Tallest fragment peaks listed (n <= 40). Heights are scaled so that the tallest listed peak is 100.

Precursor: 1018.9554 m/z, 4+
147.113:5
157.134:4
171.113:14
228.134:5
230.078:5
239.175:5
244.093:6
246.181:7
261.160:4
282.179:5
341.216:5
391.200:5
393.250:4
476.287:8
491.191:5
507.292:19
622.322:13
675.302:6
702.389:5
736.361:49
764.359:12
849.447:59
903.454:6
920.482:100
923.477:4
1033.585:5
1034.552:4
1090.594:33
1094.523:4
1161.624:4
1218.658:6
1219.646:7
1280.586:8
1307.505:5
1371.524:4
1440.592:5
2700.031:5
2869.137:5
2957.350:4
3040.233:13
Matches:
1) GILGYTEDQVVSC(+57.02)DFNSDSHSSTFDAGAGIALNDNFVK with a sodium ion in place of a proton (+21.982 Da) (unlocalised): possible
Precursor neutral mass: 4071.792 Da
Fragment annotation:
y1 147.113
y2 246.181
y3 393.250
y4 507.292
y5 622.322
y6 736.361
y7 849.447
y8 920.482
y10 1090.594
y11 1161.624
y12 1218.658
b2 171.113
b4 341.216
b29 3040.233
y8-NH3 903.454
internal QV 228.134
internal ND 230.078
internal DQ 244.093
internal NDNF 491.191
y12+i 1219.646

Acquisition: Sample from Cricetulus griseus. Cleaved with trypsin. Analysis was carried out on Q Exactive HF. Where isotope peaks gave a fragment's charge, it was converted to its singly charged m/z.